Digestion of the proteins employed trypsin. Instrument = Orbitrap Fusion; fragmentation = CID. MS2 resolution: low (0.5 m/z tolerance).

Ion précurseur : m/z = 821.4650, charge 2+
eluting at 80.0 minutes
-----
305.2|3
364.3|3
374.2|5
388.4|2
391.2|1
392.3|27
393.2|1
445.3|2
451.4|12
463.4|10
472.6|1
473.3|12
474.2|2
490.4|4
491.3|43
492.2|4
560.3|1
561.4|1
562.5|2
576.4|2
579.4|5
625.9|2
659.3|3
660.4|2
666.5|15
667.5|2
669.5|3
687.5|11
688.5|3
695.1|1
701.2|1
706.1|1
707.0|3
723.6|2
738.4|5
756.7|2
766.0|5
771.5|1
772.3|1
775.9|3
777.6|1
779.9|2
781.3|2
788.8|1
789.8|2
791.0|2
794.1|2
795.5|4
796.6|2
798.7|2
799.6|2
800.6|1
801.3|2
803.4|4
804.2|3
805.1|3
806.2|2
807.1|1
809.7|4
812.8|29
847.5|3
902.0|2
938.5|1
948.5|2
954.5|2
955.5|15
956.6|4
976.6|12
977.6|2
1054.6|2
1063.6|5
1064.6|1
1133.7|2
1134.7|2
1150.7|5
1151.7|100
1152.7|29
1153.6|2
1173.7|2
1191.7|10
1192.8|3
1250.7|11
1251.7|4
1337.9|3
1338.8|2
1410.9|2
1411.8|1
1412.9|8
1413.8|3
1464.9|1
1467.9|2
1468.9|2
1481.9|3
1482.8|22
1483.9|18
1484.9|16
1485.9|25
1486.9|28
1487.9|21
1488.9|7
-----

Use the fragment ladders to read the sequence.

Since the precursor at m/z 821.4650 has charge 2+, its neutral mass is 1640.915 Da.

y series (read from the C-terminus; start 19.018, water plus a proton):
y1 451.4: +432.4 = K(+304.21)
y2 579.4: +128.0 = Q
y3 666.5: +87.1 = S
y4 795.5: +129.0 = E
y5 955.5: +160.0 = C(+57.02)
y6 1054.6: +99.1 = V
y7 1151.7: +97.1 = P
y8 1250.7: +99.0 = V
Intact peptide (MH+) less the final y ion: 391.2 = S with the terminal +304.21

b-ion series, N-terminus onward, starting at 1.007 (a proton):
b1 392.3: +391.3 = S with the terminal +304.21
b2 491.3: +99.0 = V
b4 687.5: +196.2 = tentatively P + V, order unknown
b5 847.5: +160.0 = C(+57.02)
b6 976.6: +129.1 = E
b7 1063.6: +87.0 = S
b8 1191.7: +128.1 = Q
Spacing between the final b ion and MH+ minus water: 432.2 = K(+304.21)

The matched peptide reads (tmtpro)-SVPVC(cam)ESQK(tmtpro) and has a calculated mass of 1640.905 Da.

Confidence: high, 99%
Matched peaks: a1 at 364.3 | b1 at 392.3 | b1 isotope at 393.2 | y1 at 451.4 | a2 at 463.4 | b2-H2O at 473.3 | b2-H2O isotope at 474.2 | b2 at 491.3 | b2 isotope at 492.2 | y7 2+ at 576.4 | y2 at 579.4 | y8 2+ at 625.9 | y3 at 666.5 | y3 isotope at 667.5 | b4-H2O at 669.5 | b4 at 687.5 | b4 isotope at 688.5 | y4 at 795.5 | y4 isotope at 796.6 | precursor-H2O 2+ at 812.8 | b5 at 847.5 | y5 at 955.5 | y5 isotope at 956.6 | b6 at 976.6 | b6 isotope at 977.6 | y6 at 1054.6 | b7 at 1063.6 | b7 isotope at 1064.6 | y7 at 1151.7 | y7 isotope at 1152.7 | b8-H2O at 1173.7 | b8 at 1191.7 | b8 isotope at 1192.8 | y8 at 1250.7 | y8 isotope at 1251.7